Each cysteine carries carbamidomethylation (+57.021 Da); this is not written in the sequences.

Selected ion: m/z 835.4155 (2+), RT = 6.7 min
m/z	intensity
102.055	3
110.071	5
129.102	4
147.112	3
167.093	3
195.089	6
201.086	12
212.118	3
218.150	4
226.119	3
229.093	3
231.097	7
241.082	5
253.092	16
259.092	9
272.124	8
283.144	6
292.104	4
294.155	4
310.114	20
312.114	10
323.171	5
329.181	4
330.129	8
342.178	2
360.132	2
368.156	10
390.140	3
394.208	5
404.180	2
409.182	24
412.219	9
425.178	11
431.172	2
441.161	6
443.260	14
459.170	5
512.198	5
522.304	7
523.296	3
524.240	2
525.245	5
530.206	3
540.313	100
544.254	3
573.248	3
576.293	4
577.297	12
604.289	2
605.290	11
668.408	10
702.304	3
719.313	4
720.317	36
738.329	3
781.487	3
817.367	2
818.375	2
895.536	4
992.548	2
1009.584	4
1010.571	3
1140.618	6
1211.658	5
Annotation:
147.112  y1+ +K
218.150  y2+ +A
443.260  y4+ +PQ
540.313  y5+ +P
668.408  y6+ +K
781.487  y7+ +L
895.536  y8+ +N
1009.584  y9+ +N
1140.618  y10+ +M
1211.658  y11+ +A
259.092  b2+ +EE
330.129  b3+ +A
459.170  b4+ +E
530.206  b5+ +A
129.102  y1-H2O+
329.181  y3-NH3+
992.548  y9-NH3+
241.082  b2-H2O+
441.161  b4-H2O+
512.198  b5-H2O+
102.055  a1+
231.097  a2+
201.086  internal EA
226.119  internal PQ
229.093  internal NN
272.124  internal AEA
323.171  internal PPQ
342.178  internal NNL
360.132  internal MNN
394.208  internal PPQA
431.172  internal AMNN
Candidate sequences:
* EEAEAMNNLKPPQAK (very strong, 99%)
Modifications: none; Elemental formula: C70H116N20O25S; Theoretical neutral mass: 1668.8141 Da; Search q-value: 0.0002; Neutral mass: 1668.816 Da

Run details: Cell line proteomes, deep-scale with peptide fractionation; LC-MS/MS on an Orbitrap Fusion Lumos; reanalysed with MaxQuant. Enzymatic digestion was performed using trypsin. Spectrometer: Orbitrap Fusion Lumos.